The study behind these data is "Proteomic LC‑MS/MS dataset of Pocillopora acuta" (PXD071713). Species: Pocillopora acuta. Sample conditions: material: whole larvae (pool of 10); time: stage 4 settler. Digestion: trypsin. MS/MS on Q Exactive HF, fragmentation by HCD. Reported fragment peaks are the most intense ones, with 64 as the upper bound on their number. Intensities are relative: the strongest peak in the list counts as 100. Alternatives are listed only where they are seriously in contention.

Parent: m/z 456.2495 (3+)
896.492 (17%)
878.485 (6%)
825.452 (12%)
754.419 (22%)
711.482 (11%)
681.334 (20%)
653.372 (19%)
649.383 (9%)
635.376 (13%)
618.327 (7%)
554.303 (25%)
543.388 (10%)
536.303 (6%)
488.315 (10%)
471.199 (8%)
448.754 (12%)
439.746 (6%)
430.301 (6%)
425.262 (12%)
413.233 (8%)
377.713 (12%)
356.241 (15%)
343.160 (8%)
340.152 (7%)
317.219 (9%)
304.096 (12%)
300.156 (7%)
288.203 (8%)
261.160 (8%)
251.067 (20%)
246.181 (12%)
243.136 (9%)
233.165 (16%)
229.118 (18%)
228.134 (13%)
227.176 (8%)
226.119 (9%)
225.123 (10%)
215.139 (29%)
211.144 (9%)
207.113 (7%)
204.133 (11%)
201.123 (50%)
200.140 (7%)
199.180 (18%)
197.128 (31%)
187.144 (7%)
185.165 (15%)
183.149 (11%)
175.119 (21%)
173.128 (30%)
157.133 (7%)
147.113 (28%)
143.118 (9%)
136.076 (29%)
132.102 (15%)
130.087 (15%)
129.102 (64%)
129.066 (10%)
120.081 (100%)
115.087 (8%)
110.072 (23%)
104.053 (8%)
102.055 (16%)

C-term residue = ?
Arginine (R).

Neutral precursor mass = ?
By the relation M = (m/z − 1.00728) × 3, M is 1365.727 Da.

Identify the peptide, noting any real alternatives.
{"EIDIAATVEHLR": "99%"}

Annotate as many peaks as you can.
a2 215.14
y4 554.30
immonium H 110.07
y6 754.42
y1 175.12
y5 653.37
y8 896.49
a1 102.06
y6(2+) 377.71
y3 425.26
y7 825.45
y8(2+) 448.75
b2-H2O 225.12
b2 243.14
y2 288.20
y7(2+) 413.23
b3-H2O 340.15
int(DIA) 300.16
y8-H2O(2+) 439.75
y8-H2O 878.49

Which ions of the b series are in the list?
b2.

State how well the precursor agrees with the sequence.
The deviation from the calculated m/z of 456.2490 is +1.1 ppm.

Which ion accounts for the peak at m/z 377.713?
The signal at m/z 377.713 corresponds to y6(2+), namely the last 6 residues (TVEHLR), charge 2+.

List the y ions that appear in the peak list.
y1, y2, y3, y4, y5, y6, y7 and y8.